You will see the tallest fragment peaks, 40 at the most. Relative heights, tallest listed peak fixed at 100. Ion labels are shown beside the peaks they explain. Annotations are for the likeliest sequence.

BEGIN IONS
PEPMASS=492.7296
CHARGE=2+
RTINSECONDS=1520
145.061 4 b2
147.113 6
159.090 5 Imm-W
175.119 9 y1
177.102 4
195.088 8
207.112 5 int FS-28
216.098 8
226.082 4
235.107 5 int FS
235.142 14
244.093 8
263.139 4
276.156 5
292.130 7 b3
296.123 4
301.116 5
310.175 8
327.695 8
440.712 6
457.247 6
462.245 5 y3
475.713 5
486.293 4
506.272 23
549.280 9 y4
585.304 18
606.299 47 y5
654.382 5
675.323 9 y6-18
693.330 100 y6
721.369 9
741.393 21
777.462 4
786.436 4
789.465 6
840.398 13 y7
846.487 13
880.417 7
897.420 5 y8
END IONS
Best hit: SGFSGSWTR
Confidence: high
Modifications: none | Elemental formula: C43H61N13O14 | Monoisotopic mass: 983.4461 Da | Intensity explained: 51% | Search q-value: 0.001 | Precursor neutral mass: 983.445 Da
Likely co-fragmented peptide: NEGVGAFYK/2 at m/z 492.74, with 147.113 -> y1; 244.093 -> b2; 301.116 -> b3; 310.175 -> y2; 457.247 -> y3; 585.304 -> y5; 741.393 -> y7

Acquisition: Source organism: Arabidopsis thaliana. The sample: material: cell suspension culture; extract: GSrhino affinity purification, on-bead digest. Digested with trypsin. What were the spectra measured on? Q Exactive.